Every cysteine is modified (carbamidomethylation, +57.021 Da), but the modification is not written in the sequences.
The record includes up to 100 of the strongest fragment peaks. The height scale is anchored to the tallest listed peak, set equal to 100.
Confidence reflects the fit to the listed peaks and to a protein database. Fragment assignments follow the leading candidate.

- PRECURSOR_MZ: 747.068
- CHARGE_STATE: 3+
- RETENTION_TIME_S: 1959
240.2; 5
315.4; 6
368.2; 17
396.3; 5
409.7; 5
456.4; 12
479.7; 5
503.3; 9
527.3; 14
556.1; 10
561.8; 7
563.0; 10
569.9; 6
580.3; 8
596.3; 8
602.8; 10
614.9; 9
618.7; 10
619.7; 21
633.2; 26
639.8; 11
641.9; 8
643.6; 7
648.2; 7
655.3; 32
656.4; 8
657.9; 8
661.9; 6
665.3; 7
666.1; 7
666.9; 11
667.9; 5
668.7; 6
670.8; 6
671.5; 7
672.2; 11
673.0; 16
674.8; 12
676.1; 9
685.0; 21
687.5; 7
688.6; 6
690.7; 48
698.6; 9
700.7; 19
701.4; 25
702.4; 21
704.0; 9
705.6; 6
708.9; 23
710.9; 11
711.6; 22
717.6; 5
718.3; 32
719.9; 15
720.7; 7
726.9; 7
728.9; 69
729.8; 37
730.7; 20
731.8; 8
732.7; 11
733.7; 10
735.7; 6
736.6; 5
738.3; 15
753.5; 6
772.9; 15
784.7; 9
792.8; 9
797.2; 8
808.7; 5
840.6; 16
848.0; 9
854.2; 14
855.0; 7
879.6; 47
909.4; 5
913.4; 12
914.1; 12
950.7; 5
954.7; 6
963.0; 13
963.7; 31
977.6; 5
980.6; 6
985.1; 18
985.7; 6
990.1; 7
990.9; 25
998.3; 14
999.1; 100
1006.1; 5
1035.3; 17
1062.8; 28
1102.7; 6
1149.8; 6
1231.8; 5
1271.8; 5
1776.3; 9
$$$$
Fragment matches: 368.2 y4-H2O; 396.3 b5-H2O; 527.3 b6; 618.7 b20^3; 639.8 y14^2; 643.6 b13^2; 655.3 b7; 656.4 b7+i; 671.5 y21^3; 690.7 y22^3; 700.7 b14^2; 708.9 b23^3; 726.9 b15-H2O^2; 792.8 y17^2; 840.6 y10; 848.0 y18-H2O^2; 913.4 y19^2; 963.0 b21^2; 1035.3 y22^2; 1062.8 b23^2
Peptide: VAGADLKPLPADHNATGGAPAAKP (prob. 99%)
Molecular formula: C98H159N29O31 | Monoisotopic mass: 2238.1757 Da | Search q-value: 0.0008 | Observed mass: 2238.182 Da | Residues whose order the peaks leave open: V1-A2, A4-D5, P8-P10, A11-H13, A15-P20, A22-K23

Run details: Protease for the digest: trypsin. Instrument = LTQ Orbitrap Elite. Fragment tolerance: 0.5 m/z.